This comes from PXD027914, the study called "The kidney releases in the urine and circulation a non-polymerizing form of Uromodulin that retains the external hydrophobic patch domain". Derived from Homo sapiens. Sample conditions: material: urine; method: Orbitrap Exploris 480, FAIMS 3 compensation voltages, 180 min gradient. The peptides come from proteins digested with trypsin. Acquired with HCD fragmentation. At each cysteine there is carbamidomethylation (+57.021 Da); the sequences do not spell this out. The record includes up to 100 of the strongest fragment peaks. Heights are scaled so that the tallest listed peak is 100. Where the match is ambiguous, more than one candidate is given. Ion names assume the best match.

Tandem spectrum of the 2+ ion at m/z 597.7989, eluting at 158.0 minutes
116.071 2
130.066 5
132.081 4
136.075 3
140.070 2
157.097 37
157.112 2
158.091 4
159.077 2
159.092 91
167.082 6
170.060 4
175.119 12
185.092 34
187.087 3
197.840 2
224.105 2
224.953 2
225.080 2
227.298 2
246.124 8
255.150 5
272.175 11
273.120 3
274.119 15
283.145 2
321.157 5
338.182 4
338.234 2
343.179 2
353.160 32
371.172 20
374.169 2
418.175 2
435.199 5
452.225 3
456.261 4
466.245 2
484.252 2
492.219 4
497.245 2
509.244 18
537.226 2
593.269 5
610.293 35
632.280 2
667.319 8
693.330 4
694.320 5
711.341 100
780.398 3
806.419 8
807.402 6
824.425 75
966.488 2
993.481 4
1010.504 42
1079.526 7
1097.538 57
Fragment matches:
136.075 immonium Y
157.097 a2
158.091 y1-17
159.077 int. TG
159.092 immonium W
167.082 b2-18
175.119 y1
185.092 b2
246.124 int. SW-28
273.120 int. TGN
274.119 int. SW
321.157 y2-17
338.182 y2
343.179 a3
353.160 b3-18
371.172 b3
374.169 int. TTGN
435.199 y3-17
452.225 y3
456.261 a4
466.245 b4-18
484.252 b4
492.219 y4-17
497.245 y8-17^2+
509.244 y4
593.269 y5-17
610.293 y5
693.330 y6-18
694.320 y6-17
711.341 y6
806.419 y7-18
807.402 y7-17
824.425 y7
993.481 y8-17
1010.504 y8
1079.526 y9-18
1097.538 y9
Peptide: PSWLTTGNYR [0.99]
Chemical formula: C54H79N15O16
Monoisotopic mass: 1193.5829 Da
Precursor mass error: +0.3 ppm
Backbone bonds with an ion: 9 of 9
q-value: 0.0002
From protein: Ganglioside GM2 activator (GM2A, P17900)
Organism: Homo sapiens
Specificity: one end was not made by the enzyme
Residues the ladder does not order: none